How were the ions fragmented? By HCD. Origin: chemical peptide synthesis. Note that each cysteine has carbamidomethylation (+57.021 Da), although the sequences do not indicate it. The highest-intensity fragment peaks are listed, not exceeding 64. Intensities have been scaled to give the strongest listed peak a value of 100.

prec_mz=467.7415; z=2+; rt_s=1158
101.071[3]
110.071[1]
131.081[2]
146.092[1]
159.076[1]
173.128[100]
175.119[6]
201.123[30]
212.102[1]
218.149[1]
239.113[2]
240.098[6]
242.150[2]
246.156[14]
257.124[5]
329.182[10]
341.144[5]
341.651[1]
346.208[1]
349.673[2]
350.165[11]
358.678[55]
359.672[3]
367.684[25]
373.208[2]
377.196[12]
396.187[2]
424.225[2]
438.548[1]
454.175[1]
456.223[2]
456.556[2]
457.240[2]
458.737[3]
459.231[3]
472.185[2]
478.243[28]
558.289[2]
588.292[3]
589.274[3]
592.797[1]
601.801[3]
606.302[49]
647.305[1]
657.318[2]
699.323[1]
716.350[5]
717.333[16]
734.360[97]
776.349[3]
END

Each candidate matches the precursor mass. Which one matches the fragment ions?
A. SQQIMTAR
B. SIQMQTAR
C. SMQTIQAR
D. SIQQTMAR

Answer: D

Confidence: 99%
Assigned peaks: immonium Q (101.071); a2 (173.128); y1 (175.119); b2 (201.123); int IQ (242.150); y2 (246.156); int QQ (257.124); b3 (329.182); y6-18^2 (358.678); y6^2 (367.684); y3 (377.196); y7^2 (424.225); b4 (457.240); precursor-18^2 (458.737); precursor-17^2 (459.231); y4 (478.243); b5 (558.289); y5-18 (588.292); y5-17 (589.274); y5 (606.302); y6-18 (716.350); y6-17 (717.333); y6 (734.360)